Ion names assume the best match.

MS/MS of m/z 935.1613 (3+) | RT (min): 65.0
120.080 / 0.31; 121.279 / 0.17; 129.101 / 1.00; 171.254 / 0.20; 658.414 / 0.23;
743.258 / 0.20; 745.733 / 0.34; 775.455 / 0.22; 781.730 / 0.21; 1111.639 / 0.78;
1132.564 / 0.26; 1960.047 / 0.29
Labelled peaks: [(658.414, "y(6)"), (1111.639, "y(10)"), (120.080, "b(2)-18^2")]
Best match: KQIITEFGTKEGDTGSPEVQVALLSR
Assignment confidence: weak, 60%
Not ruled out: nothing close
Measured neutral mass: 2802.462 Da

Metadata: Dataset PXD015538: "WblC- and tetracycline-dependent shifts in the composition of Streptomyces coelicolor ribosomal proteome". Sample from Streptomyces coelicolor A3(2). The study tests whether the antibiotic-responsive transcription factor WblC (WhiB7) changes the protein composition of ribosomes during tetracycline stress in Streptomyces coelicolor. 70S ribosome fractions from untreated wild type, tetracycline-treated wild type and tetracycline-treated ΔwblC cells were compared by label-free quantitative proteomics. Conditions of this sample: strain: A3(2); material: 70S ribosome fraction; genotype: wild type; treatment: untreated. Digestion enzyme: trypsin. Mass spectrometer: Q Exactive. Fragmentation method: HCD.